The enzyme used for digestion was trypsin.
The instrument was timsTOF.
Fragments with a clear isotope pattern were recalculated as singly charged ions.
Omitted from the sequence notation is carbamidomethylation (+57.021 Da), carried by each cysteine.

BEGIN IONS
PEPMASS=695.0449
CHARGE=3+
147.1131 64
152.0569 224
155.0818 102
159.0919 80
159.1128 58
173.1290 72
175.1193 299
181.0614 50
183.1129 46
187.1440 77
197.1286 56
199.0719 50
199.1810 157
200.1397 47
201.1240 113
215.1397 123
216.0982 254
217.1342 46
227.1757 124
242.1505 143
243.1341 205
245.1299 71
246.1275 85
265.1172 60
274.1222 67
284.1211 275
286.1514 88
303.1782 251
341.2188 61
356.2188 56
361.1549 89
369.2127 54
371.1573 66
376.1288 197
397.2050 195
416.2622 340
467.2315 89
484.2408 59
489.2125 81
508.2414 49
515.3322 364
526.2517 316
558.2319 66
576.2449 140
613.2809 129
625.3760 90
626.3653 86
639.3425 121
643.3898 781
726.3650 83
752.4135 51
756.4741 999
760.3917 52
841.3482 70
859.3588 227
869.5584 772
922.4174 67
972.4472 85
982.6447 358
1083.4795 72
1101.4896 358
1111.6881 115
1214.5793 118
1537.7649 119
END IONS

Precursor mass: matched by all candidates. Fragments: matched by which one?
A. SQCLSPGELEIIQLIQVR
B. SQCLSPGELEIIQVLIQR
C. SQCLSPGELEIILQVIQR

C
For the b and y ions, the match counts are 14 for A, 15 for B and 17 for C.

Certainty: near certain, 99%
Fragment matches:
- 756.4741: y6
- 643.3898: y5
- 869.5584: y7
- 515.3322: y4
- 1101.4896: b10
- 982.6447: y8
- 416.2622: y3
- 526.2517: int. PGELE
- 175.1193: y1
- 216.0982: b2
- 303.1782: y2
- 859.3588: b8
- 243.1341: int. EL
- 376.1288: b3
- 199.1810: int. II-CO
- 242.1505: int. LQ
- 576.2449: b5
- 227.1757: int. II
- 215.1397: int. EL-CO
- 1214.5793: b11
- 1111.6881: y9
- 201.1240: int. LS
- 155.0818: int. PG
- 361.1549: int. CLS
- 286.1514: y2-NH3
- 626.3653: y5-NH3
- 972.4472: b9
- 246.1275: int. CL-CO
- 489.2125: b4
- 173.1290: int. LS-CO
- 1083.4795: b10-H2O
- 841.3482: b8-H2O
- 274.1222: int. CL
- 371.1573: int. SPGE
- 558.2319: b5-H2O
- 341.2188: int. LQV
- 356.2188: int. LEI
- 199.0719: b2-NH3
- 183.1129: int. LS-H2O